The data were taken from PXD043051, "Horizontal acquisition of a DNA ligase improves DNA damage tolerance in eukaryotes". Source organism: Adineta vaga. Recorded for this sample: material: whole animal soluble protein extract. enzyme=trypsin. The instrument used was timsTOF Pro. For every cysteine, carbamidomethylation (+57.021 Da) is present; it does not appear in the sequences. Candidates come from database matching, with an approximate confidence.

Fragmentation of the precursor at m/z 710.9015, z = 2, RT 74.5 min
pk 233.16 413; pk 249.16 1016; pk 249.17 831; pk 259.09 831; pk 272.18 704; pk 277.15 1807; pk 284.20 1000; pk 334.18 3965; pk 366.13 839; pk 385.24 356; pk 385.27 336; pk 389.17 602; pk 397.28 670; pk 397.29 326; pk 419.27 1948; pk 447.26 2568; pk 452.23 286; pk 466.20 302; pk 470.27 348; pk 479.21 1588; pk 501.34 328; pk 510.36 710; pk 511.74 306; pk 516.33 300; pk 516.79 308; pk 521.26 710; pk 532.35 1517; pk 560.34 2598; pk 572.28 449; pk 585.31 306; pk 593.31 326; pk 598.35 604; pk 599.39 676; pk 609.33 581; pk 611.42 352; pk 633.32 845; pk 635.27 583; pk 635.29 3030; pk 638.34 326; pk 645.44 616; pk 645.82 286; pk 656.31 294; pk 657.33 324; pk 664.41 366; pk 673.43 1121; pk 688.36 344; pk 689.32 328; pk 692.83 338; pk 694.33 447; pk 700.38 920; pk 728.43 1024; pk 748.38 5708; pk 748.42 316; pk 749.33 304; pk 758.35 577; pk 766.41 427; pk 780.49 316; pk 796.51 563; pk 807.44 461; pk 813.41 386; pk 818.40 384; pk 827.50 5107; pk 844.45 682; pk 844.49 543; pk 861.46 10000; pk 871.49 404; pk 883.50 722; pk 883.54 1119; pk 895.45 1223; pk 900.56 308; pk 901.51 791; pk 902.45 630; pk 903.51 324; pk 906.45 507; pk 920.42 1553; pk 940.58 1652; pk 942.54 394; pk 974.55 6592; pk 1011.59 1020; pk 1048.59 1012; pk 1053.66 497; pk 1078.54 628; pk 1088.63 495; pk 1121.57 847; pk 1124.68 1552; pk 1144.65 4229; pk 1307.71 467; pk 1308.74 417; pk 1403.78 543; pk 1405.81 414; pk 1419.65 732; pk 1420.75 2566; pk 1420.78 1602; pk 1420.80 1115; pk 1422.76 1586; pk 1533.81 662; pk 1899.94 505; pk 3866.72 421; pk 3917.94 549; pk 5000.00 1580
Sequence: IYGLILINCVSR
Est. probability: 99%
Modified residues: only the fixed ones
Molecular formula: C64H109N17O17S
Calculated mass: 1419.7908 Da
Share of listed intensity explained: 48%
Fragment matches: y7 = 861.46; y8 = 974.55; y6 = 748.38; y10 = 1144.65; b3 = 334.18; y5 = 635.29; b5 = 560.34; b4 = 447.26; a4 = 419.27; b2 = 277.15; a5 = 532.35; b6 = 673.43; b8-NH3 = 883.54; parent = 1420.80; a2 = 249.16; int GLI = 284.20; int GLIL = 397.28; a6 = 645.44; y11 = 1307.71; b8 = 900.56